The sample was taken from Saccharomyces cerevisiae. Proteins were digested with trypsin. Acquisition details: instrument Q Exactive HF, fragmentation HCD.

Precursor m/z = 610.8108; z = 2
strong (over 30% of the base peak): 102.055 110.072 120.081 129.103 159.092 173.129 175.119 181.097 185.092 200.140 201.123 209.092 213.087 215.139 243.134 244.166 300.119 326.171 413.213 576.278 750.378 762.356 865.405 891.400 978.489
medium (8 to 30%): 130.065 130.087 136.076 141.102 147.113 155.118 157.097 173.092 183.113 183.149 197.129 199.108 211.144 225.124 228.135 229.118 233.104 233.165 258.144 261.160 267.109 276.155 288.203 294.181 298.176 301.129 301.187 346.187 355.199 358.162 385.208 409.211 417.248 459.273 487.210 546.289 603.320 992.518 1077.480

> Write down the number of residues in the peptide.
10 residues in total.

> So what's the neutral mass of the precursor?
1219.607 Da, calculated as (m/z − 1.00728) × 2.

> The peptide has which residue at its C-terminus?
Residue: arginine (R).

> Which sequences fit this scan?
{"ELLDGFEELR": "very high"}

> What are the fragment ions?
102.055 (a1+), 120.081 (immonium F), 175.119 (y1+), 215.139 (a2+), 225.124 (b2-H2O+), 243.134 (b2+), 288.203 (y2+), 417.248 (y3+), 546.289 (y4+), 750.378 (y6+), 865.405 (y7+), 978.489 (y8+)

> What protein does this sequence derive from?
Transcription elongation factor SPT6 (SPT6, P23615), residues 1100 to 1109.

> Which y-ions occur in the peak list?
y1, y2, y3, y4, y6, y7 and y8.